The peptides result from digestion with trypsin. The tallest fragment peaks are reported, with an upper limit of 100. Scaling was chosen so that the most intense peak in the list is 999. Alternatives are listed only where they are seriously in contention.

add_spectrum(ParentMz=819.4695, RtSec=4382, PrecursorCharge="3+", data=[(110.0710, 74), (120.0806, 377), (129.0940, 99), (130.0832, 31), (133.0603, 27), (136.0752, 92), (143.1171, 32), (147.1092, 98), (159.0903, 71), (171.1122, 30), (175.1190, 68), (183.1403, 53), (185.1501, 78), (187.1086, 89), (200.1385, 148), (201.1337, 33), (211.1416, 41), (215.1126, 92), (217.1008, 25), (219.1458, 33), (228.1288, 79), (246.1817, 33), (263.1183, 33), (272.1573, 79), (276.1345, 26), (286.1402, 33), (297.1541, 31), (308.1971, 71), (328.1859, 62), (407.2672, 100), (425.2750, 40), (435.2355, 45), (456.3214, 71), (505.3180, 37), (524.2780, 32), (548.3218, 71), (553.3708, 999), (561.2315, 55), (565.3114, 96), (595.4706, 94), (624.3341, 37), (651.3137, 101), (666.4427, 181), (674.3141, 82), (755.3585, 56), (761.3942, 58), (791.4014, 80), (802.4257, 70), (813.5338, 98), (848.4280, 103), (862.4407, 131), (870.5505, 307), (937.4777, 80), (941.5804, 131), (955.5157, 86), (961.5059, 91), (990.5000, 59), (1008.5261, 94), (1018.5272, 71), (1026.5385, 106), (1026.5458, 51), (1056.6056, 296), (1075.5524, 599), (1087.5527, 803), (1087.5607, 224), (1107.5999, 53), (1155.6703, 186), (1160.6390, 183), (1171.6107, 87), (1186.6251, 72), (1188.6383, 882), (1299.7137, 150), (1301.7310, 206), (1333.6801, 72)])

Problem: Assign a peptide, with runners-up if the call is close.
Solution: NISIHPLNEGLIVDAGFLPPLVK [99%]

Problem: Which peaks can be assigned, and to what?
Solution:
- y2, 246.1817
- y4, 456.3214
- y5, 553.3708
- y6, 666.4427
- y7, 813.5338
- y7++, 407.2672
- y8, 870.5505
- y9, 941.5804
- y10, 1056.6056
- y11, 1155.6703
- b5, 565.3114
- b9, 1018.5272
- b10, 1075.5524
- b11, 1188.6383
- b12, 1301.7310
- b3-H2O, 297.1541
- b11-NH3, 1171.6107
- a2, 200.1385
- a11, 1160.6390
- internal GL-CO, 143.1171
- internal GL, 171.1122
- internal AGF, 276.1345
- internal VDA, 286.1402
- internal LPP, 308.1971
- internal IVD, 328.1859
- internal SIHP, 435.2355
- internal PLNEGL, 624.3341
- immonium H, 110.0710
- immonium F, 120.0806

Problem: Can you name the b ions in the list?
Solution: b5, b9, b10, b11 and b12.